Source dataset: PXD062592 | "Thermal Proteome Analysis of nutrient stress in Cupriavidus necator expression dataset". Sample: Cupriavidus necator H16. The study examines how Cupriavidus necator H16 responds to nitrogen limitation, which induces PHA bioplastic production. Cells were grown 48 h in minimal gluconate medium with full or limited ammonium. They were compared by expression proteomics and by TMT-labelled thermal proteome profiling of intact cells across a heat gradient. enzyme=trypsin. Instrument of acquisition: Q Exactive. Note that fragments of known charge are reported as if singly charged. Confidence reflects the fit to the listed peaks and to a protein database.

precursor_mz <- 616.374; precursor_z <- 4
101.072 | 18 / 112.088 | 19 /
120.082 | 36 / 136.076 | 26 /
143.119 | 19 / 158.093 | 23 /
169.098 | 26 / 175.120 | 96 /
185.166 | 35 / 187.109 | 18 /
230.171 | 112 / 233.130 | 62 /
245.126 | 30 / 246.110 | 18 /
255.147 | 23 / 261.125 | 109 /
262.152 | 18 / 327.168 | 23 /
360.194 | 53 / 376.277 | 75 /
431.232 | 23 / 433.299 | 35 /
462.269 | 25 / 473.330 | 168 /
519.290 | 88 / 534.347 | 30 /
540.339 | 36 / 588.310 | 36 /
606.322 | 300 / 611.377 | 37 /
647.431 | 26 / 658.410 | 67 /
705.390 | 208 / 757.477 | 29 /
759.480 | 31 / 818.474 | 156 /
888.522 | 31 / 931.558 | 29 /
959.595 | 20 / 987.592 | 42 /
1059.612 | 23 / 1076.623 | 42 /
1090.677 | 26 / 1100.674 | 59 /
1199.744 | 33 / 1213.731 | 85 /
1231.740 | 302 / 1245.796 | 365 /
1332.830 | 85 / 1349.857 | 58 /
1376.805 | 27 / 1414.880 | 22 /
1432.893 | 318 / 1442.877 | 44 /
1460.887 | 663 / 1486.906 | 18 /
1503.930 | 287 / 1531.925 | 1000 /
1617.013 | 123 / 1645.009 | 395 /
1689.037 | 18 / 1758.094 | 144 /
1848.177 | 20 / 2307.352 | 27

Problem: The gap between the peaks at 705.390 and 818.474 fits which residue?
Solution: Gap 113.084: leucine or isoleucine (L/I), residue mass 113.084.

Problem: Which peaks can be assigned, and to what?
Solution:
1531.925 b7
1460.887 b6
1645.009 b8
1245.796 b4
1432.893 a6
1231.740 prec^2
606.322 y6
1503.930 a7
705.390 y7
818.474 y8
1758.094 b9
1617.013 a8
230.171 whole tag
175.120 y1
519.290 y5
1332.830 b5
658.410 b5-17^2
1442.877 b6-18
588.310 y6-18
245.126 y2-17
931.558 y9
169.098 internal VS-18
462.269 y4
158.093 y1-17
112.088 imm R-17
246.110 internal SGT
262.152 y2
187.109 internal VS
101.072 imm Q

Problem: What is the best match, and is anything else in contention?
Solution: [+229.1629]-K[+229.1629]K[+229.1629]WDSQAILVSGTVSR
Probability correct: 99%

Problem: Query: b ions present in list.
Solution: b4, b5, b6, b7, b8 and b9.

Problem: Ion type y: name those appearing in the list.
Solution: y1, y2, y4, y5, y6, y7, y8 and y9.

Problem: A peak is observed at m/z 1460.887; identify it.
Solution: m/z 1460.887 is assigned as b6, that is, the first 6 residues (KKWDSQ), charge 1+.